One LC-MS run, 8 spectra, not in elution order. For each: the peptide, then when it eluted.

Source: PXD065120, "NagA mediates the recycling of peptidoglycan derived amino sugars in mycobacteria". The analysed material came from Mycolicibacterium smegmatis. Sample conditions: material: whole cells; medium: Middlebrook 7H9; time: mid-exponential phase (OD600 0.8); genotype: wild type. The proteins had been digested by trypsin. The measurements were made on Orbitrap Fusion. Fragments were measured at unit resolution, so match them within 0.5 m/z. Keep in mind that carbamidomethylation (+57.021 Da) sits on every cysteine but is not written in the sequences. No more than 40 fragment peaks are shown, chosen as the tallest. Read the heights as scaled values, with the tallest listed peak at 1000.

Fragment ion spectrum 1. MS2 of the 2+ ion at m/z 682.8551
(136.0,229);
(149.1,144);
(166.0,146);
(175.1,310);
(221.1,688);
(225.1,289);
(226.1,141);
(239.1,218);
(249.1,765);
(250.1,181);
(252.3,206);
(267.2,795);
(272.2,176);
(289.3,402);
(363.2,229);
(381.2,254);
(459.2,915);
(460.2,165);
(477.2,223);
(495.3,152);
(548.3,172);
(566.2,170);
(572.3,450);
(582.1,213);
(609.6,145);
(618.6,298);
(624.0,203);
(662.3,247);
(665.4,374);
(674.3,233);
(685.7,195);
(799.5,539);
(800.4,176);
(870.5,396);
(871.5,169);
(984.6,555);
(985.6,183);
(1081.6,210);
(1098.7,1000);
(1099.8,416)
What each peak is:
y1 175.1
y3 289.3
y5 459.2
y6 572.3
y8 799.5
y9 870.5
y10 984.6
y11 1098.7
y12++ 618.6
b2 267.2
b3 381.2
b4 495.3
b5 566.2
y3-NH3 272.2
y11-NH3 1081.6
b2-H2O 249.1
b3-H2O 363.2
b4-H2O 477.2
b5-H2O 548.3
b6-H2O 662.3
a2 239.1
y5 13C 460.2
y8 13C 800.4
y9 13C 871.5
y10 13C 985.6
y11 13C 1099.8
Sequence: EHNNANLIGIGGR, almost certain
Retention time: 32.5 min

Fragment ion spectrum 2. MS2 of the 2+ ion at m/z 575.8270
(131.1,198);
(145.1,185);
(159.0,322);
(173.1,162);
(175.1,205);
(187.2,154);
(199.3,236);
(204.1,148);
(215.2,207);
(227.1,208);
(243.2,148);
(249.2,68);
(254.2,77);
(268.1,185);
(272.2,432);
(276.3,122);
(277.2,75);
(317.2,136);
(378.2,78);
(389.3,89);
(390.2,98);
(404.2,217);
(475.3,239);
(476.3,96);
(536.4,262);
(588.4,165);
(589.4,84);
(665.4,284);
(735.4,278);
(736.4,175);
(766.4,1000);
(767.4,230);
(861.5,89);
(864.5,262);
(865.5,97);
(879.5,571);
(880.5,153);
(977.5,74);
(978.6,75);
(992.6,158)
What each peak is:
y1 175.1
y2 276.3
y3 389.3
y4 536.4
y5 665.4
y6 766.4
y7 879.5
y8 992.6
b2 159.0
b3 272.2
y7-H2O 861.5
b3-H2O 254.2
a2 131.1
y6 13C 767.4
y7 13C 880.5
Sequence: SALLTEFLTR, almost certain
Retention time: 85.6 min

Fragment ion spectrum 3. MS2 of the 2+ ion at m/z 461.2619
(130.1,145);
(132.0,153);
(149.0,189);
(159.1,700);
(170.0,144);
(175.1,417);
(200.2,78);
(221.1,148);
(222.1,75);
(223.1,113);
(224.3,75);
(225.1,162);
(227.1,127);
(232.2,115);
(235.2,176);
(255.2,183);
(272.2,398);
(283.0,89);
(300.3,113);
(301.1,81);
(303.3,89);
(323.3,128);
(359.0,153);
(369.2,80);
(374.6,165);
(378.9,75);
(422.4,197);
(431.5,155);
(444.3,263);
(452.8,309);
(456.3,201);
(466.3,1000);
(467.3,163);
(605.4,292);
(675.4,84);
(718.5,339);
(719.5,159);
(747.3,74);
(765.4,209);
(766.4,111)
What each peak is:
y1 175.1
y2 232.2
y3 369.2
y4 466.3
b2 300.3
b3 456.3
b6 747.3
y5-NH3 605.4
a2 272.2
y4 13C 467.3
Sequence: WLRPHGR, almost certain
Retention time: 21.2 min

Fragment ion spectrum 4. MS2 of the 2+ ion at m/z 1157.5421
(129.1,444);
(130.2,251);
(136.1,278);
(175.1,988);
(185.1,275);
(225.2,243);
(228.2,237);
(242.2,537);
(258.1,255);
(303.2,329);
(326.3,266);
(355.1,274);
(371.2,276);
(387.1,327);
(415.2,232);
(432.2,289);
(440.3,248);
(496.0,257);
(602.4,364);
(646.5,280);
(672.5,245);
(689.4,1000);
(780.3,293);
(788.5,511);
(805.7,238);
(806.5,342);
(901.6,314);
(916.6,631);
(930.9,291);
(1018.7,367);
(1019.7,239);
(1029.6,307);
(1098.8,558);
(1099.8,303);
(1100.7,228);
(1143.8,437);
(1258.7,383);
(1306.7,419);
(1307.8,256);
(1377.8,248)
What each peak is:
y1 175.1
y2 303.2
y3 432.2
y5 602.4
y6 689.4
y7 788.5
y8 916.6
y9 1029.6
y10 1143.8
y11 1306.7
y12 1377.8
b2 242.2
y3-NH3 415.2
b2-NH3 225.2
a6 780.3
imm Y 136.1
y11 13C 1307.8
Sequence: LQQDCYEAYNIQVSGLEQR, almost certain
Retention time: 72.0 min

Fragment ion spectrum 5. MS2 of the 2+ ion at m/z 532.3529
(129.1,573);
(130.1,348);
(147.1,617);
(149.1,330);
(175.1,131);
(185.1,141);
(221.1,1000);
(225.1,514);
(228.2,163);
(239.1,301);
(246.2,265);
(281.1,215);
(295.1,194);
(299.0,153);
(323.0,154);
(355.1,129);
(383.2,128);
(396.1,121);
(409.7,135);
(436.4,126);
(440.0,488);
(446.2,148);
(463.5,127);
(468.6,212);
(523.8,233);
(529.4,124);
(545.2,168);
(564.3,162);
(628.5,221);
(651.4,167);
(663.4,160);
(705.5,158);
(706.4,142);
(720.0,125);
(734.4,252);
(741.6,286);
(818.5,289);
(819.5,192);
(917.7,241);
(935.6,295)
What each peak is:
y1 147.1
y2 246.2
y5 529.4
y6 628.5
y7 741.6
y8++ 440.0
y9 935.6
y9++ 468.6
b4 436.4
b7 705.5
b8 818.5
b9 917.7
y1-H2O 129.1
y2-H2O 228.2
b8 13C 819.5
Sequence: KGHLVLGLVK, almost certain
Retention time: 31.3 min

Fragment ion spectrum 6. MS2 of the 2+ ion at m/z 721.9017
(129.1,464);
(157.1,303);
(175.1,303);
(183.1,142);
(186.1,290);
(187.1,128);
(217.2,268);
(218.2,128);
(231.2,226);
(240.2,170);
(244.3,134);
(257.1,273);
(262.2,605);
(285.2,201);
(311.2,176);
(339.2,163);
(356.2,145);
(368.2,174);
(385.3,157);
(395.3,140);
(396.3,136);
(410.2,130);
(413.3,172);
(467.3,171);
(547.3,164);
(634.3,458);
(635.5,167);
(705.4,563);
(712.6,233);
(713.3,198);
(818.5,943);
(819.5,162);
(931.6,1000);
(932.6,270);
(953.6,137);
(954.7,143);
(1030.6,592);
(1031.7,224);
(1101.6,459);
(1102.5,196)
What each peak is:
y1 175.1
y2 262.2
y5 547.3
y6 634.3
y7 705.4
y8 818.5
y9 931.6
y10 1030.6
y11 1101.6
b2 157.1
b5 413.3
b11 953.6
y2-H2O 244.3
b5-H2O 395.3
a2 129.1
a3 186.1
a5 385.3
y6 13C 635.5
y8 13C 819.5
y9 13C 932.6
y10 13C 1031.7
y11 13C 1102.5
Sequence: GVGQAVILASGLDSR, almost certain
Retention time: 68.3 min

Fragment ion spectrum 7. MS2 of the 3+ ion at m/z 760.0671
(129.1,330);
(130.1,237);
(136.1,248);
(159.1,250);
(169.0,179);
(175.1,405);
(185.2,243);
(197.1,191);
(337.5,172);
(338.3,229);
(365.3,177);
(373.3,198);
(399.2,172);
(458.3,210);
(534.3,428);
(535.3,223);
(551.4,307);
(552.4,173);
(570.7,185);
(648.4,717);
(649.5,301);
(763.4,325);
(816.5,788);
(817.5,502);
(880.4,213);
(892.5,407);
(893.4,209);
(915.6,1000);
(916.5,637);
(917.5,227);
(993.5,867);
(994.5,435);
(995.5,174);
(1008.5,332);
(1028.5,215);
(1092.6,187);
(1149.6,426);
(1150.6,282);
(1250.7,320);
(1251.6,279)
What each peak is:
y1 175.1
y2 338.3
y4 534.3
y6 763.4
y7 892.5
y8 993.5
y9 1092.6
y10 1149.6
y11 1250.7
b3++ 129.1
b5 551.4
b7++ 373.3
b9 915.6
b9++ 458.3
b10 1028.5
b2-NH3 169.0
y5 or b6 648.4
imm Y 136.1
y7 13C 893.4
b9 13C 916.5
y8 13C 994.5
y10 13C 1150.6
y11 13C 1251.6
Sequence: KGAFFPPAVLTGVTEDNPVYR, almost certain
Retention time: 85.8 min

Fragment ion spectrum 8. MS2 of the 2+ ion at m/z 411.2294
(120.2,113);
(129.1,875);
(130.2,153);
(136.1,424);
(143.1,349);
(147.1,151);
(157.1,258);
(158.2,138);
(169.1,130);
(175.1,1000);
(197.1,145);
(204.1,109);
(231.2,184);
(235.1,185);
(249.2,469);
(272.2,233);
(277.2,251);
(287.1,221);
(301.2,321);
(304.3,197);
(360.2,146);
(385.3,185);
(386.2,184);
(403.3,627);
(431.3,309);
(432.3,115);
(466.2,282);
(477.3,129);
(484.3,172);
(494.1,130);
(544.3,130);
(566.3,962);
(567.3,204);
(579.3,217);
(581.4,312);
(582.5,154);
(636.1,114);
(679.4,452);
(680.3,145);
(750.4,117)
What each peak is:
y1 175.1
y2 304.3
y3 403.3
y4 566.3
y5 679.4
y6 750.4
b2 143.1
y1-H2O 157.1
y2-NH3 287.1
imm Y 136.1
y4 13C 567.3
y5 13C 680.3
Sequence: AALYVER, almost certain
Retention time: 29.4 min